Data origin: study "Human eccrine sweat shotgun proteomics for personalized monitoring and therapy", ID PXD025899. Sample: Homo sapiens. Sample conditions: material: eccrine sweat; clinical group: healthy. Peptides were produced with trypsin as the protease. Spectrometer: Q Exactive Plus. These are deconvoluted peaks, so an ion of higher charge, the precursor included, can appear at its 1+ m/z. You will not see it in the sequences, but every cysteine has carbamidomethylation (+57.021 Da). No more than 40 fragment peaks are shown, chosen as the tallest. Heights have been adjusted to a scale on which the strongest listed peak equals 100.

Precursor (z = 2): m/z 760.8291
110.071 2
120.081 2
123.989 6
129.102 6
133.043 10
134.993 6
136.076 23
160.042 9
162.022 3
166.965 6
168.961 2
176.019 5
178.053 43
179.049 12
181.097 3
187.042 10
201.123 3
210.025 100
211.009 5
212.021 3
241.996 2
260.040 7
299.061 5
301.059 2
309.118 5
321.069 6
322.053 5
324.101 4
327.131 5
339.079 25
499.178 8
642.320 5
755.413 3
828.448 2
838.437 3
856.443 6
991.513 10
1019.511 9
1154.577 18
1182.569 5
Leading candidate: LRENELTYYCC
Chance of being right: 99%
Mods: only the fixed ones
Monoisotopic mass: 1519.6436 Da
Precursor error: +0.1 ppm
Intensity explained: 34%
Bond coverage: 6 of 10
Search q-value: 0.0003
Protein: CD59 glycoprotein (CD59, P13987)
Protein's organism: Homo sapiens
Observed mass: 1519.644 Da
Specificity: one end was not made by the enzyme
Residues whose order the peaks leave open: L1-E5
Annotated peaks: y1 at 179.049, y2 at 339.079, b5 at 642.320, b6 at 755.413, b7 at 856.443, b8 at 1019.511, b9 at 1182.569, y2-H2O at 321.069, b7-H2O at 838.437, a8 at 991.513, a9 at 1154.577, C(cam) immonium at 133.043, Y immonium at 136.076